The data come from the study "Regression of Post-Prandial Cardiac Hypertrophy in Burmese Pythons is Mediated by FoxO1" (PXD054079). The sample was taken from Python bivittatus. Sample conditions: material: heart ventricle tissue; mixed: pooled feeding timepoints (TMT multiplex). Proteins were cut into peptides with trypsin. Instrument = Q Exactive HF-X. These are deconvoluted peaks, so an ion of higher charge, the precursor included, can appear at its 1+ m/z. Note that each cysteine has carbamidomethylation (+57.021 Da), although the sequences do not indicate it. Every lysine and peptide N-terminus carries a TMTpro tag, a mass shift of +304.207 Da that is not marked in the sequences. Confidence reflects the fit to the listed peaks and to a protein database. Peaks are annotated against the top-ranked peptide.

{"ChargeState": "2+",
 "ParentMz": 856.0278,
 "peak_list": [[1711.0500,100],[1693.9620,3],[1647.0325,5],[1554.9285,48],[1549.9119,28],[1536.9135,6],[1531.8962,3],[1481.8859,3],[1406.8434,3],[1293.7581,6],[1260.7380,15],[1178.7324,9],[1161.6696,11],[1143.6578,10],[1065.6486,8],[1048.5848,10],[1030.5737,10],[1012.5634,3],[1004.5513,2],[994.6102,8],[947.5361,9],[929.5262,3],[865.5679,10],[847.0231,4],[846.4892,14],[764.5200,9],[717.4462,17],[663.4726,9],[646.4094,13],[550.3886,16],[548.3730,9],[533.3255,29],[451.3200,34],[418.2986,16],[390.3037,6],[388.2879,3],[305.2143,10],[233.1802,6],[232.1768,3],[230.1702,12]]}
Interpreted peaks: 451.32 (y(1)), 550.39 (y(2)), 663.47 (y(3)), 764.52 (y(4)), 865.57 (y(5)), 994.61 (y(6)), 1065.65 (y(7)), 1178.73 (y(8)), 1293.76 (y(9)), 418.30 (b(1)), 533.33 (b(2)), 646.41 (b(3)), 717.45 (b(4)), 846.49 (b(5)), 947.54 (b(6)), 1048.58 (b(7)), 1161.67 (b(8)), 1260.74 (b(9)), 929.53 (b(6)-H2O), 1030.57 (b(7)-H2O), 1143.66 (b(8)-H2O), 390.30 (a(1)), 847.02 (precursor-H2O^2), 1711.05 (precursor), 305.21 (cleaved tag)
Interpretation: LDLAETTLVK
Conf.: 99%
Mods: only the fixed ones; Formula: C65[13C]14H137N13[15N]4O23; Monoisotopic mass: 1710.0424 Da; Share of listed intensity explained: 74%; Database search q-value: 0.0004; Precursor neutral mass: 1710.041 Da; Order not shown by the fragments: none